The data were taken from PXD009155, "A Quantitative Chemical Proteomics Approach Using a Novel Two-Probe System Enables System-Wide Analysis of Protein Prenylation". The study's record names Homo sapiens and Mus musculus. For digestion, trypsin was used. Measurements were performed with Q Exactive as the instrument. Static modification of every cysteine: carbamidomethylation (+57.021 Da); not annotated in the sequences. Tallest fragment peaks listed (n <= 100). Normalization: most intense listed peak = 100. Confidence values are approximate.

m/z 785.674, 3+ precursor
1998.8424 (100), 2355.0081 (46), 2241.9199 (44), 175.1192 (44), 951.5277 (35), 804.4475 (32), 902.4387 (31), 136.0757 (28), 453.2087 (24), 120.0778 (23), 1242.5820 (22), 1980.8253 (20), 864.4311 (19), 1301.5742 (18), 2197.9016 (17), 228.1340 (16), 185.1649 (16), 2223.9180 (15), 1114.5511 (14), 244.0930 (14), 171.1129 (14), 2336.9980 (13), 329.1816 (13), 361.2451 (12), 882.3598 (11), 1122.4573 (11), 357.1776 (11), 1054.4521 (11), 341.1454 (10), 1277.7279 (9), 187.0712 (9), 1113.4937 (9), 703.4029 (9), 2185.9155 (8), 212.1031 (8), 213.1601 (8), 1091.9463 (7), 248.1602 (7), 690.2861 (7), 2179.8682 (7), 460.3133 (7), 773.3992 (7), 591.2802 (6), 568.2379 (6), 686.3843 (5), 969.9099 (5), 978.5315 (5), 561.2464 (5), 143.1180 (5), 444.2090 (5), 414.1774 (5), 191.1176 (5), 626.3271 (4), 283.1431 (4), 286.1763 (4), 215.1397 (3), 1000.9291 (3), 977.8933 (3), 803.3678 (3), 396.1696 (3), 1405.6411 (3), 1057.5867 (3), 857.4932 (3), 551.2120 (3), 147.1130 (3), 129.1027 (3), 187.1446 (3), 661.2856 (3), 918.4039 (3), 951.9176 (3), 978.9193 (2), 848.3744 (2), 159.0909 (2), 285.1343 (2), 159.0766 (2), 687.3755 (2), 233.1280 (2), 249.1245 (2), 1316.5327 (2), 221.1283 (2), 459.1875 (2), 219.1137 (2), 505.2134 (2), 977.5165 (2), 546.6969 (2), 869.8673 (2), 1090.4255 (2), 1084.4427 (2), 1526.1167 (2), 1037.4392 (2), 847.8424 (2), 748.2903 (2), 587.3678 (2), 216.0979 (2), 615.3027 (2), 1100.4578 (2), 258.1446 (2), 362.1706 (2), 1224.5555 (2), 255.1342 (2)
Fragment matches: {"175.1192": "y1 +R", "453.2087": "y3 +YD", "568.2379": "y4 +D", "882.3598": "y7 +GQE", "1054.4521": "y9 +TA", "869.8673": "y15 2+", "1998.8424": "y17 +PY", "2241.9199": "y20 +GGE", "171.1129": "b2 +IG", "228.1340": "b3 +G", "357.1776": "b4 +E", "1301.5742": "b12", "551.2120": "y4-NH3", "1980.8253": "y17-H2O", "1084.4427": "y19-NH3 2+", "2223.9180": "y20-H2O", "143.1180": "a2", "329.1816": "a4", "2355.0081": "parent", "159.0766": "int GE-CO", "187.0712": "int GE", "187.1446": "int TL-CO", "215.1397": "int TL", "244.0930": "int GGE", "341.1454": "int GGEP", "362.1706": "int PYT", "136.0757": "Imm-Y"}
Potential peptides:
1. IGGEPYTLGLFDTAGQEDYDR, carrying a calcium ion in place of two protons (+37.947 Da) at an undetermined site: 0.90